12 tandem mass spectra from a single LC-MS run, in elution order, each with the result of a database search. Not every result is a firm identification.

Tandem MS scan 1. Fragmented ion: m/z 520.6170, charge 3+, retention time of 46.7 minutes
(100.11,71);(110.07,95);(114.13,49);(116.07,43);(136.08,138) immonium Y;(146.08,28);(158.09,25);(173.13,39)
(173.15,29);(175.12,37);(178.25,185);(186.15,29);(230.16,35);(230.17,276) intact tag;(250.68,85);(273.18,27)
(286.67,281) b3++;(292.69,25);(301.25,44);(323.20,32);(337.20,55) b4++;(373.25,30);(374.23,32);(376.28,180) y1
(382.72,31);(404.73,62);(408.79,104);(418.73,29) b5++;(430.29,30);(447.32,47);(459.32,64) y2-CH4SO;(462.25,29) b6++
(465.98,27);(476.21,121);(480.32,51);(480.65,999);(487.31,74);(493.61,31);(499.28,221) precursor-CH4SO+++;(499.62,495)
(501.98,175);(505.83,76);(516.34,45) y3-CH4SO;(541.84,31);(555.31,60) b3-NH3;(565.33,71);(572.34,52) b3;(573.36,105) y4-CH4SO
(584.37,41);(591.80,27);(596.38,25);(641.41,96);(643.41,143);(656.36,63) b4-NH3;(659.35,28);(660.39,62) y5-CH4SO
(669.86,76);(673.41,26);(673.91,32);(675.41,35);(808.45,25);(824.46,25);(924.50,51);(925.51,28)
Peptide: [TMT6plex]-RADTYSGGM[Oxidation]K[TMT6plex], probability 0.65

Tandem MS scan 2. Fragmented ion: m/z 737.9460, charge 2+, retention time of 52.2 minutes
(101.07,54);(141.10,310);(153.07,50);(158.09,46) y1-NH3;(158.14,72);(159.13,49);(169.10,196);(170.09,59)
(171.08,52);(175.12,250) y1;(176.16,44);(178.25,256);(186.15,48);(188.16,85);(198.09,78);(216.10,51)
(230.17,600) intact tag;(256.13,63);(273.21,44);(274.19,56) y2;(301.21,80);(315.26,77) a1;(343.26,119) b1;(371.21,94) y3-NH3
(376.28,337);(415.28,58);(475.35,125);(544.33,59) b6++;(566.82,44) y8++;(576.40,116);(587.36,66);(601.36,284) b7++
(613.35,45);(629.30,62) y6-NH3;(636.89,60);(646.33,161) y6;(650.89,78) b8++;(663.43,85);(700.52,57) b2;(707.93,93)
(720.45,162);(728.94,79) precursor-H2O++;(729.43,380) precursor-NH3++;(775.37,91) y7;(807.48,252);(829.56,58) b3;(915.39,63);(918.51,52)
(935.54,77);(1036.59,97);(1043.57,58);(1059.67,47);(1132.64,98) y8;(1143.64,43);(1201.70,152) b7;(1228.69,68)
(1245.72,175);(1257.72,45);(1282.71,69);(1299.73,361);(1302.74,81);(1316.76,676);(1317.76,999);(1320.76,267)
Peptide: [TMT6plex]-LK[TMT6plex]ENGSNVR, probability 0.99
Elemental formula: C57[13C]8H113N17[15N]2O19; Bond coverage: 6 of 8

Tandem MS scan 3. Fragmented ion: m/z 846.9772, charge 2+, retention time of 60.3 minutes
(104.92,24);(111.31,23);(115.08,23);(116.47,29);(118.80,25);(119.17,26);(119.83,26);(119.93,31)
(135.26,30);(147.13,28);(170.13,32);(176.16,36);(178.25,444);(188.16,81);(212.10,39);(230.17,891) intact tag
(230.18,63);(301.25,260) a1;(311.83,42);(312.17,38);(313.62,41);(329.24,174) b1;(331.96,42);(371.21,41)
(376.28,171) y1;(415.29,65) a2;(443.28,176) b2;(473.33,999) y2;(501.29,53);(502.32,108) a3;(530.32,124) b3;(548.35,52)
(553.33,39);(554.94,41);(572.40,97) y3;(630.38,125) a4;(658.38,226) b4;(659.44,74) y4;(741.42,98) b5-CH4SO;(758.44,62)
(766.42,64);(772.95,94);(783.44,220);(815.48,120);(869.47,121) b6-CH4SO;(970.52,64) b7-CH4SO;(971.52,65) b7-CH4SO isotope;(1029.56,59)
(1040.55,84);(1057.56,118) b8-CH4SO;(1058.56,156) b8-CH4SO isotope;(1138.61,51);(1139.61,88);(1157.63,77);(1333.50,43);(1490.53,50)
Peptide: [TMT6plex]-VNSQM[Oxidation]QTSVPK[TMT6plex], probability 0.99
Elemental formula: C66[13C]8H127N17[15N]2O23S; Bond coverage: 8 of 10

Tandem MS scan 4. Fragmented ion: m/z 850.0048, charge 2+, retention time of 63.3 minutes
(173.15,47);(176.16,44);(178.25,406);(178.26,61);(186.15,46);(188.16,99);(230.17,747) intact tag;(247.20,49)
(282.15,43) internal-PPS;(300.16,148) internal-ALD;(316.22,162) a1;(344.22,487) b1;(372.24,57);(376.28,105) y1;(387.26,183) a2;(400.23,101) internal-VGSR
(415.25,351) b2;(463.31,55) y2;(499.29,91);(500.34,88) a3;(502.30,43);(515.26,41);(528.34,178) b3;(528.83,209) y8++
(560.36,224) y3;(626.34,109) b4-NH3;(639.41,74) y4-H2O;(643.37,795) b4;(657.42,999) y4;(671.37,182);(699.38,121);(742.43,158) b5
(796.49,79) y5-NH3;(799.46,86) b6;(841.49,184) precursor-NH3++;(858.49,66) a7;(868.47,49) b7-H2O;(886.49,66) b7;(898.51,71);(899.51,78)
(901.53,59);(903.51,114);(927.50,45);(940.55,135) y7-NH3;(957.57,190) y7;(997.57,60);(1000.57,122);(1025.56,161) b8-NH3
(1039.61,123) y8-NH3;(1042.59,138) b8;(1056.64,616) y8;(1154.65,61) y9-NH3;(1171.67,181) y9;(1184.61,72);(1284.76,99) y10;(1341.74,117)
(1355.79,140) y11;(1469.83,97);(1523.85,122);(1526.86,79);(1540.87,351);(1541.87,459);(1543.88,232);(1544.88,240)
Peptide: [TMT6plex]-NALDVGSRPPSK[TMT6plex], probability 0.99
Elemental formula: C68[13C]8H129N19[15N]2O22; Bond coverage: 11 of 11

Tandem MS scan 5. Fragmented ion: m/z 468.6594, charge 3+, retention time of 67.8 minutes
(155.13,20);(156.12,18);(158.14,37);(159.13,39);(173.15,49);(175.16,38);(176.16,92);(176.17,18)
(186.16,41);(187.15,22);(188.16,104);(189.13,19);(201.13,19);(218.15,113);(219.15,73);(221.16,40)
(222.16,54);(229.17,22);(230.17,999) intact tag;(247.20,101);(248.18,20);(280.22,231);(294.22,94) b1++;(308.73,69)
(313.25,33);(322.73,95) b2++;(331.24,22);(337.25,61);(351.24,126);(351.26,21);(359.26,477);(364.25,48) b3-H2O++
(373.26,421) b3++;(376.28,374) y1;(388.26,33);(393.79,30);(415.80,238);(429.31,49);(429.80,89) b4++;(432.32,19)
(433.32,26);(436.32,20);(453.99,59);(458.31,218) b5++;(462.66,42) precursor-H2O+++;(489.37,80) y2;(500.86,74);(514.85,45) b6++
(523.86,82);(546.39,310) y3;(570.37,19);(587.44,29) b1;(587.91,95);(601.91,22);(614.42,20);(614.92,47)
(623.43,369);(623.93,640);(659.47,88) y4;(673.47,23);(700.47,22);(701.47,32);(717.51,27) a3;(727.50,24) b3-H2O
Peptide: [TMT6plex]-K[TMT6plex]GTIGLK[TMT6plex], probability 0.99
Elemental formula: C56[13C]12H121N12[15N]3O15; Bond coverage: 6 of 6

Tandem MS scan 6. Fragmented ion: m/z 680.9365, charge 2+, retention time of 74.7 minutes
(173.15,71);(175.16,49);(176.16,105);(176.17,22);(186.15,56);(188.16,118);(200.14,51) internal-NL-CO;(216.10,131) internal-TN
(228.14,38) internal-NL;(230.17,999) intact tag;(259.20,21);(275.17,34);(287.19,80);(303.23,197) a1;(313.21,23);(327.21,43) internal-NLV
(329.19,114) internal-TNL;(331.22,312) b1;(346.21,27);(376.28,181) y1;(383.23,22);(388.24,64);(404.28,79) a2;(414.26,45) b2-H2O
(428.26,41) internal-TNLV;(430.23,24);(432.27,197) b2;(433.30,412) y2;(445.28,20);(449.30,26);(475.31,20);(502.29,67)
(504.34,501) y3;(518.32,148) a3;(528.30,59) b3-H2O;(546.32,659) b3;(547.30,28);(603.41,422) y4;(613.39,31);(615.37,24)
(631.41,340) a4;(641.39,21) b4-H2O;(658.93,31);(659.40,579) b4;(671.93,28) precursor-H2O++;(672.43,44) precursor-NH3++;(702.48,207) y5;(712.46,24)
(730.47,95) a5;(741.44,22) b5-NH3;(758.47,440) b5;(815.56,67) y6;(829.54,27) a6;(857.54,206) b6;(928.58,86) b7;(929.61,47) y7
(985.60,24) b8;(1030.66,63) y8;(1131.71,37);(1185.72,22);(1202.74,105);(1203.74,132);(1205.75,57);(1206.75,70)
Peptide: [TMT6plex]-TTNLVVAGK[TMT6plex], probability 0.99
Elemental formula: C55[13C]8H111N13[15N]2O17; Bond coverage: 8 of 8

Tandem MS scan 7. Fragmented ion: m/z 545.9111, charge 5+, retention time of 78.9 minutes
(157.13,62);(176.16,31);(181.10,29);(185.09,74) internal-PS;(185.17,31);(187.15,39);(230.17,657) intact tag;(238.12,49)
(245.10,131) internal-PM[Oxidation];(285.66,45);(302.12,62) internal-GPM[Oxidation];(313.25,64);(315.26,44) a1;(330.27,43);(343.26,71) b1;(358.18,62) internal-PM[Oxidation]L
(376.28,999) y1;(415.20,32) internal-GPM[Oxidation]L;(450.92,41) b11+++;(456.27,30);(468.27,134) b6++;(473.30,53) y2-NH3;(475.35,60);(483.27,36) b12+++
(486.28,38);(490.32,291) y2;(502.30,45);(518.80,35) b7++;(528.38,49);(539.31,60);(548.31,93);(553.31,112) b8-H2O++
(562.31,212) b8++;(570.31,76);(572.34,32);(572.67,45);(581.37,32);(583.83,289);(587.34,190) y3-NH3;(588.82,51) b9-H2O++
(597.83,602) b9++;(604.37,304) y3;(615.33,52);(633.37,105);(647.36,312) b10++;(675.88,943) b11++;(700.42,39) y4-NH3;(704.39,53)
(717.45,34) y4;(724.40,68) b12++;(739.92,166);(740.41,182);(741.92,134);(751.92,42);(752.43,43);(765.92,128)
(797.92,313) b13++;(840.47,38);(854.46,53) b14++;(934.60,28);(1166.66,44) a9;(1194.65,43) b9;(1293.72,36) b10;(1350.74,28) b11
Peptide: [TMT6plex]-IHRPSDTSAVGPM[Oxidation]LVTTLNNK[TMT6plex], probability 0.99
Elemental formula: C112[13C]8H203N31[15N]2O36S; Bond coverage: 14 of 20

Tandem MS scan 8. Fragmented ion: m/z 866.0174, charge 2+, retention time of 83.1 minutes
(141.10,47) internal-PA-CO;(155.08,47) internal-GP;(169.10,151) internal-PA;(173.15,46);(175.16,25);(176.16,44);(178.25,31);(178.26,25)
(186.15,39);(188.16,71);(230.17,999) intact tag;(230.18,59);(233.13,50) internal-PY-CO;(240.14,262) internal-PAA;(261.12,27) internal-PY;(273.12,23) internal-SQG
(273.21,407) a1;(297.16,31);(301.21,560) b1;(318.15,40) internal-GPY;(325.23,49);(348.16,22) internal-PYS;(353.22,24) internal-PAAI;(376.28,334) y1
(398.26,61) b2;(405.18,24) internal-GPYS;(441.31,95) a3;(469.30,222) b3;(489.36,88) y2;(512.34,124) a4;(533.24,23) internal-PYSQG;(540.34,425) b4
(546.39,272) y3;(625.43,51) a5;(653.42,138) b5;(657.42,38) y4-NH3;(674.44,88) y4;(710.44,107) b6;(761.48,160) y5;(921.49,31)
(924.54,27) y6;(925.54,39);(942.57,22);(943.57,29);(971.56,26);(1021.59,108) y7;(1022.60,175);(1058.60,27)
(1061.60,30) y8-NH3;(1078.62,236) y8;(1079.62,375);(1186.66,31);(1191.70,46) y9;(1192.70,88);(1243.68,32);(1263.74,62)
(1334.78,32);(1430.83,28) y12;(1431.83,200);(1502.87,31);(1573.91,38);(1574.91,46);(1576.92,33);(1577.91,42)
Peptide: [TMT6plex]-APAAIGPYSQGIK[TMT6plex], probability 0.99
Elemental formula: C74[13C]8H133N17[15N]2O21; Bond coverage: 12 of 12

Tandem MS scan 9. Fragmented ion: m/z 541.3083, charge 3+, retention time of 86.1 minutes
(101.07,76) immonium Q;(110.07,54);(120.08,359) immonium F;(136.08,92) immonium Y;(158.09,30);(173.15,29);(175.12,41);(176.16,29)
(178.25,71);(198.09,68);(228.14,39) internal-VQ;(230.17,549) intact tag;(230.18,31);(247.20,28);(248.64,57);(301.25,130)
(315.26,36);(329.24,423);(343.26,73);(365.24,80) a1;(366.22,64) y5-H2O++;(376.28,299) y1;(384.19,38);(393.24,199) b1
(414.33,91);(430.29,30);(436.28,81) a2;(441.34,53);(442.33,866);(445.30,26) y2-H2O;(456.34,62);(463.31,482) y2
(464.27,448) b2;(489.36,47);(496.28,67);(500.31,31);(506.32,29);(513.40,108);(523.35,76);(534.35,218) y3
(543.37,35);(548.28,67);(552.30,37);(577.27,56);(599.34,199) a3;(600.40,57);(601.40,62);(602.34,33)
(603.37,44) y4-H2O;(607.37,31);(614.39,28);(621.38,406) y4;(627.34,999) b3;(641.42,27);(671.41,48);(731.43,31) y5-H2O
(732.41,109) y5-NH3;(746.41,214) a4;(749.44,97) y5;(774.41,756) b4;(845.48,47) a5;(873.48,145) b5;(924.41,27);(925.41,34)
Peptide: [TMT6plex]-YAYFVQSASK[TMT6plex], probability 0.99
Elemental formula: C71[13C]8H118N14[15N]2O20; Bond coverage: 9 of 9

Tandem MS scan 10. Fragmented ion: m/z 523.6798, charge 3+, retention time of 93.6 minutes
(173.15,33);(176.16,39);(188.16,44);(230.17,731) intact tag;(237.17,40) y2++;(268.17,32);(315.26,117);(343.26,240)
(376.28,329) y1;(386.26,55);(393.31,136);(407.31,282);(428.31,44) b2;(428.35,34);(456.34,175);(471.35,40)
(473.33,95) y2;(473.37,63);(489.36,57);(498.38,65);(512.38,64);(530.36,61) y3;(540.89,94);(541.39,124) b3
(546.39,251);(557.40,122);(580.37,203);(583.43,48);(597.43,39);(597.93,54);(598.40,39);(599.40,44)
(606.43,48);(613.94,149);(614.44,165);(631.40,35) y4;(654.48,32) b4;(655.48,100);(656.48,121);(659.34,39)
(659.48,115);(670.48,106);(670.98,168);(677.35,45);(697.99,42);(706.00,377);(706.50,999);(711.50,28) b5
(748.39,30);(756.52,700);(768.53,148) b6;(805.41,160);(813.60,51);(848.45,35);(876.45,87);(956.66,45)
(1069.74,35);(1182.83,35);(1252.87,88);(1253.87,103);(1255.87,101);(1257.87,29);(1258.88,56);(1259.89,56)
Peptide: [TMT6plex]-VVIIGGVATGPK[TMT6plex], probability 0.90
Elemental formula: C67[13C]8H131N15[15N]2O18; Bond coverage: 9 of 11

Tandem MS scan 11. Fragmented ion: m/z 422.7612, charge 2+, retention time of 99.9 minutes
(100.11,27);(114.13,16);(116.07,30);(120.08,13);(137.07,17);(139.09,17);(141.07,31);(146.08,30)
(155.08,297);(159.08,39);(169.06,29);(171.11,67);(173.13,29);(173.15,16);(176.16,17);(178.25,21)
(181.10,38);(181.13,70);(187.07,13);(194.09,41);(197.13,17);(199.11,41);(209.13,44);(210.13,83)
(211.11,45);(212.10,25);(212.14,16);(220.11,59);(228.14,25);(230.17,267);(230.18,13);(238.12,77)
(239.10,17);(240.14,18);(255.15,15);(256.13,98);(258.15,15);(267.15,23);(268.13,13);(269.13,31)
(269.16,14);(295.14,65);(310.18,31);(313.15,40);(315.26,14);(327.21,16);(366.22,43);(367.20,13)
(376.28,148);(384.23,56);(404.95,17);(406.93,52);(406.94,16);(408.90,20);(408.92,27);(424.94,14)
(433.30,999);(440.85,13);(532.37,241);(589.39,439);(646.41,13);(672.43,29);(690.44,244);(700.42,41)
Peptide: none found

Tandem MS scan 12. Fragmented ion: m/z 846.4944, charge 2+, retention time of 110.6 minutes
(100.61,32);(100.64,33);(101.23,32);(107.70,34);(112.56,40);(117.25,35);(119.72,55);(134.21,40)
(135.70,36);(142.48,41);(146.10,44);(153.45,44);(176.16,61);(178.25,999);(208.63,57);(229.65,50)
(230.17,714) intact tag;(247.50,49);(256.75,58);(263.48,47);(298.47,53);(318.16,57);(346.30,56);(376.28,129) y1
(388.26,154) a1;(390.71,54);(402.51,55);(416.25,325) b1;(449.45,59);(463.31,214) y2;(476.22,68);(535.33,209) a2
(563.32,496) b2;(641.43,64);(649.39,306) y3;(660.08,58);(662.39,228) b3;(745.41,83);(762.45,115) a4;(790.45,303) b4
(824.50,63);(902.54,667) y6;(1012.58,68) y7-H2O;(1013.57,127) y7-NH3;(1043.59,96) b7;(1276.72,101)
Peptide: [TMT6plex]-WFVQPGVWSK[TMT6plex], probability 0.99
Elemental formula: C78[13C]8H124N16[15N]2O17; Bond coverage: 7 of 9

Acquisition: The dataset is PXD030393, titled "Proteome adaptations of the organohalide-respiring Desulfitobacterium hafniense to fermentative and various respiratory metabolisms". Material from Desulfitobacterium hafniense DCB-2 was analysed. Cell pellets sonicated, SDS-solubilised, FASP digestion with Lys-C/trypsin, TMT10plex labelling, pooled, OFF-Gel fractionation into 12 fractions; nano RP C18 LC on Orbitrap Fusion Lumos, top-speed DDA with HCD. Sample details: strain: DCB-2; material: cells; extract: OFF-Gel peptide fraction; fraction: 12. Proteins were digested with trypsin. Acquired on Orbitrap Fusion Lumos with HCD.